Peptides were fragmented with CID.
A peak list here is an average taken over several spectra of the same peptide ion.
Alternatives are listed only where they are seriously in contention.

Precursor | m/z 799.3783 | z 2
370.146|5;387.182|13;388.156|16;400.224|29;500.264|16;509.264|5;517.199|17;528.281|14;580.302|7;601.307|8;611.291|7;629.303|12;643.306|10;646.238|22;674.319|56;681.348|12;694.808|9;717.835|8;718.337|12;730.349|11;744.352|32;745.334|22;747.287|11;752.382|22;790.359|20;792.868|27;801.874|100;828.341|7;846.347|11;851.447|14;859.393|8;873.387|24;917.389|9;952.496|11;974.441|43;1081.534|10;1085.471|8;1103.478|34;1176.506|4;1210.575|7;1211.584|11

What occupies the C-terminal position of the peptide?
K = lysine.

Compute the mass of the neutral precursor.
That works out to 1596.742 Da: (m/z − 1.00728) × 2.

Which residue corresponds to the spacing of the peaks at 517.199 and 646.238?
Spacing 129.039 -> glutamate (E), residue mass 129.043.

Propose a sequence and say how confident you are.
YSHEETVATASFAGK
Est. probability: 0.99

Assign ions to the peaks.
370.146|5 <b3-H2O>;387.182|13 <n/a>;388.156|16 <b3>;400.224|29 <n/a>;500.264|16 <n/a>;509.264|5 <y5>;517.199|17 <b4>;528.281|14 <n/a>;580.302|7 <y6>;601.307|8 <n/a>;611.291|7 <n/a>;629.303|12 <n/a>;643.306|10 <n/a>;646.238|22 <b5>;674.319|56 <y13^2>;681.348|12 <y7>;694.808|9 <n/a>;717.835|8 <y14^2>;718.337|12 <y14^2 isotope>;730.349|11 <n/a>;744.352|32 <n/a>;745.334|22 <n/a>;747.287|11 <b6>;752.382|22 <y8>;790.359|20 <precursor-H2O^2>;792.868|27 <n/a>;801.874|100 <n/a>;828.341|7 <b7-H2O>;846.347|11 <b7>;851.447|14 <y9>;859.393|8 <n/a>;873.387|24 <n/a>;917.389|9 <b8>;952.496|11 <y10>;974.441|43 <n/a>;1081.534|10 <y11>;1085.471|8 <n/a>;1103.478|34 <n/a>;1176.506|4 <b11>;1210.575|7 <y12>;1211.584|11 <y12 isotope>

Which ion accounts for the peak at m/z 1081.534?
m/z 1081.534, ion y11, the last 11 residues (ETVATASFAGK), charge 1+.

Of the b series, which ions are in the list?
b3, b4, b5, b6, b7, b8 and b11.